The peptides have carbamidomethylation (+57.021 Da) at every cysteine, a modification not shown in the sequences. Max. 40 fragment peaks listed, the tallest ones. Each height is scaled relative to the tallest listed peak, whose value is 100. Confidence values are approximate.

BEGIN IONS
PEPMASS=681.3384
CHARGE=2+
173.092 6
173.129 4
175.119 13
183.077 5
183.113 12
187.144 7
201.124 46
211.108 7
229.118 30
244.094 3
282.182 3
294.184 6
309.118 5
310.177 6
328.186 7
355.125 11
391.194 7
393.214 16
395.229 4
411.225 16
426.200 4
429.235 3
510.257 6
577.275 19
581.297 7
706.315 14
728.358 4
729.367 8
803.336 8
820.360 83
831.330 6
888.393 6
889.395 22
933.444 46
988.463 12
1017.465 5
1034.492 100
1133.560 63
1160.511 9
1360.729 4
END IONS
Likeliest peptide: EVVTINEWTDR [near certain]
Mods: none; Theoretical neutral mass: 1360.6623 Da; Error: -0.0 ppm; Cleavages seen: 8 of 10; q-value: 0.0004
Ion assignments: 1034.49 -> y8, 820.36 -> y6, 1133.56 -> y9, 201.12 -> a2, 933.44 -> y7, 229.12 -> b2, 577.28 -> y4, 411.23 -> b4-H2O, 706.32 -> y5, 175.12 -> y1, 803.34 -> y6-NH3, 211.11 -> b2-H2O, 391.19 -> y3, 328.19 -> b3, 310.18 -> b3-H2O, 1017.47 -> y8-NH3, 244.09 -> int(NE), 429.24 -> b4

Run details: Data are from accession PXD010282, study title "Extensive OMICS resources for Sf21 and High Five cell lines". Species listed for the study: Spodoptera frugiperda and Trichoplusia ni. The peptides result from digestion with trypsin. The software merged each recognised isotope cluster into one peak at charge 1.